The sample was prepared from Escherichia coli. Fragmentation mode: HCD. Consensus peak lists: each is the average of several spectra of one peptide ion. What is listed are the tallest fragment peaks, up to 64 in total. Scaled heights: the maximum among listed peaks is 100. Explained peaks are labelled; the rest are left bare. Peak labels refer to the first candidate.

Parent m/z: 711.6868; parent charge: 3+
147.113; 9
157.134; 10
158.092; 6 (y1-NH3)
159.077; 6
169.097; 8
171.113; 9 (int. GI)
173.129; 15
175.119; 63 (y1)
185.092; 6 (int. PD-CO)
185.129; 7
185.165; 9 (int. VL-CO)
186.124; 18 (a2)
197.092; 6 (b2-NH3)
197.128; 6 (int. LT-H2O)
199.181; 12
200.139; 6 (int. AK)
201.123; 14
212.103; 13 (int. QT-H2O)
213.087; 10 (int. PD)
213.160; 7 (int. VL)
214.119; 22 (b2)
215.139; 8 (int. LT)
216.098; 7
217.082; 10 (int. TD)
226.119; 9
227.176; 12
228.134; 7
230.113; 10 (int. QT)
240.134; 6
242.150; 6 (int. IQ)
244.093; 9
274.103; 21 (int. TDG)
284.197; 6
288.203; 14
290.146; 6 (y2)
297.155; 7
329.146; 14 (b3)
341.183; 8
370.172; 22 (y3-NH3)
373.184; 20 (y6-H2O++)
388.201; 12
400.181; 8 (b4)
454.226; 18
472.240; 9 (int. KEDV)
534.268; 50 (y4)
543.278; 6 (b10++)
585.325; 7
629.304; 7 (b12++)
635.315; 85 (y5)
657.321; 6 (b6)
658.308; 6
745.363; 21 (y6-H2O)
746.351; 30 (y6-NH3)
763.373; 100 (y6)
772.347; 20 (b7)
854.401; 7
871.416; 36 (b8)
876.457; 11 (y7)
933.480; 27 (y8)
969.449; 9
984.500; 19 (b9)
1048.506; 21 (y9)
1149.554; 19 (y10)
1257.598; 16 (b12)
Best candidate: VNDAKEDVLTDGIQTFPDR
Certainty: near certain
Molecular formula: C91H145N25O34